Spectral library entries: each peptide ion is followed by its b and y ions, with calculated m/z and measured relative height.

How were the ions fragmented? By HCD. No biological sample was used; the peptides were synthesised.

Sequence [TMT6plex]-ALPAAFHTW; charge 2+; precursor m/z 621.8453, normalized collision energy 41
653.418;999 b5
414.291;719 b2
582.381;559 b4
800.487;410 b6
301.207;360 b1
205.097;70 y1
511.344;60 b3
306.145;50 y2
443.204;30 y3
519.800;30 b8²⁺
469.276;20 b7²⁺

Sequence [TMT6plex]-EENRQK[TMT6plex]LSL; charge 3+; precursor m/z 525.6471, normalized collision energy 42
359.213;999 b1
544.343;879 y7²⁺
379.703;579 b4²⁺
219.134;559 y2
602.298;400 b3
608.864;340 y8²⁺
132.102;250 y1
689.476;250 y4
817.534;180 y5
487.321;170 y6²⁺
886.458;170 b5
443.733;120 b5²⁺
758.399;90 b4
332.218;70 y3
622.362;70 b6²⁺

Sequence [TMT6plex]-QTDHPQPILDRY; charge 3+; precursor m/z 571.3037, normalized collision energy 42
574.303;999 b3
776.430;460 y6
711.362;240 b4
338.182;150 y2
358.229;110 b1
356.185;90 b4²⁺
566.293;80 y4
459.276;70 b2
679.377;70 y5
1001.541;50 y8
453.209;30 y3
468.740;30 b6²⁺
904.489;30 y7
182.081;10 y1

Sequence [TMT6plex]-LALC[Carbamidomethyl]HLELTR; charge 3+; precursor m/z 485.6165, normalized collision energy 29
631.377;999 y5
518.293;969 y4
687.406;909 b4
412.736;789 b5²⁺
527.375;539 b3
384.722;370 y6²⁺
768.436;290 y6
414.291;270 b2
533.799;260 b7²⁺
389.251;250 y3
469.278;220 b6²⁺
175.119;120 y1
464.737;110 y7²⁺
824.465;100 b5
590.341;60 b8²⁺
276.167;50 y2
343.254;50 b1
556.798;50 y9²⁺
928.467;50 y7
640.865;20 b9²⁺
521.279;10 y8²⁺

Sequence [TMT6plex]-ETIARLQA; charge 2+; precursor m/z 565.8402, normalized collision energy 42
573.345;999 b3
460.260;729 b2
400.745;588 b5²⁺
644.382;482 b4
772.468;447 y7
359.213;423 b1
386.737;188 y7²⁺
671.420;141 y6
558.336;129 y5
218.114;106 y2
487.299;94 y4
521.316;94 b7²⁺
457.287;82 b6²⁺

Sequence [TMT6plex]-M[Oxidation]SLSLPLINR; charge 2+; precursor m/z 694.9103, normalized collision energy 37
175.119;999 y1
1012.615;999 y9
925.583;916 y8
612.383;583 y5
812.499;500 y7
777.438;416 b5
725.467;250 y6
289.162;166 y2
664.354;166 b4
987.575;166 b7
402.246;83 y3
464.238;83 b2
577.322;83 b3

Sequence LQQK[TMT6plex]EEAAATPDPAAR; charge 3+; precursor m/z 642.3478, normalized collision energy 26
626.326;999 y6
414.246;869 y4
798.410;619 y8
869.448;509 y9
727.373;480 y7
940.485;430 y10
842.447;400 y14²⁺
564.317;310 b8²⁺
242.150;290 b2
528.798;250 b7²⁺
599.835;230 b9²⁺
493.279;210 b6²⁺
650.359;180 b10²⁺
778.418;180 y13²⁺
313.666;150 y6²⁺
428.758;140 b5²⁺
1069.527;120 y11
364.237;80 b4²⁺
175.119;70 y1
364.190;50 y7²⁺
985.552;50 b6
370.208;40 b3

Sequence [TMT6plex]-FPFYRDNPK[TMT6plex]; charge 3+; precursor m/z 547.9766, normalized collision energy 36
633.346;999 y8²⁺
473.328;629 y2
377.239;509 b1
621.360;360 b3
528.279;280 b6²⁺
376.276;200 y1
587.371;200 y3
237.168;170 y2²⁺
702.398;160 y4
784.423;120 b4
585.301;110 b7²⁺
470.766;80 b5²⁺
1055.551;60 b6
511.285;40 y6²⁺
584.819;30 y7²⁺
1265.684;30 y8
429.753;20 y5²⁺
1169.594;10 b7

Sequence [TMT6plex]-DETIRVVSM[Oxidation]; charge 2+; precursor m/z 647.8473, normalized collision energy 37
575.287;999 b3
422.740;821 b5²⁺
688.371;479 b4
345.197;438 b1
474.240;383 b2
521.808;315 b7²⁺
565.324;301 b8²⁺
253.085;260 y2
472.274;192 b6²⁺
166.053;164 y1
950.498;82 y8
821.455;41 y7
844.473;41 b5
720.407;27 y6
943.541;27 b6
1129.641;27 b8

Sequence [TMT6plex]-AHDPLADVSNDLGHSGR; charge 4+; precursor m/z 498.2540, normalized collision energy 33
553.293;999 b3
277.150;679 b3²⁺
325.677;629 b4²⁺
513.253;529 y5
475.251;430 b7²⁺
942.439;350 y9
219.637;260 b2²⁺
626.337;240 y6
319.172;210 y3
438.266;210 b2
471.723;190 y9²⁺
614.289;180 y12²⁺
382.219;170 b5²⁺
578.771;170 y11²⁺
456.231;160 y4
855.407;140 y8
301.207;130 b1
521.257;120 y10²⁺
741.364;120 y7
650.346;110 b4
228.619;100 y4²⁺
175.119;80 y1
313.672;80 y6²⁺
428.207;50 y8²⁺
479.908;50 y14³⁺
232.140;40 y2
257.130;40 y5²⁺
682.836;40 b11²⁺
1041.507;40 y10
524.785;30 b8²⁺
670.831;30 y13²⁺
1156.534;30 y11

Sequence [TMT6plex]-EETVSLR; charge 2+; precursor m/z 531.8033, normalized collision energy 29
175.119;999 y1
775.404;769 b5
688.371;549 b4
888.488;480 b6
488.255;320 b2
575.351;320 y5
589.303;230 b3
704.394;220 y6
359.213;200 b1
288.203;70 y2
474.303;50 y4
375.235;20 y3

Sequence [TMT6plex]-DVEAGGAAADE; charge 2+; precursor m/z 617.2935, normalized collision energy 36
758.388;999 b6
829.425;749 b7
263.087;380 y2
900.462;340 b8
148.060;230 y1
573.308;210 b3
644.345;160 b4
345.197;110 b1
701.367;110 b5
971.500;110 b9
444.266;100 b2
334.124;40 y3
1086.526;30 b10

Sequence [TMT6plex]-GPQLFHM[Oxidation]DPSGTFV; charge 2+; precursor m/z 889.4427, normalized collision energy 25
830.903;999 b13²⁺
607.309;879 y6
757.369;839 b12²⁺
1171.577;639 b8
586.292;410 b8²⁺
909.514;370 b6
772.456;320 b5
706.845;310 b11²⁺
678.334;260 b10²⁺
1006.430;190 y9
1056.550;180 b7
722.336;170 y7
528.779;160 b7²⁺
625.387;160 b4
869.371;100 y8
634.818;90 b9²⁺
1153.498;70 y10
287.192;60 b1
512.303;60 b3
265.155;40 y2
1266.582;30 y11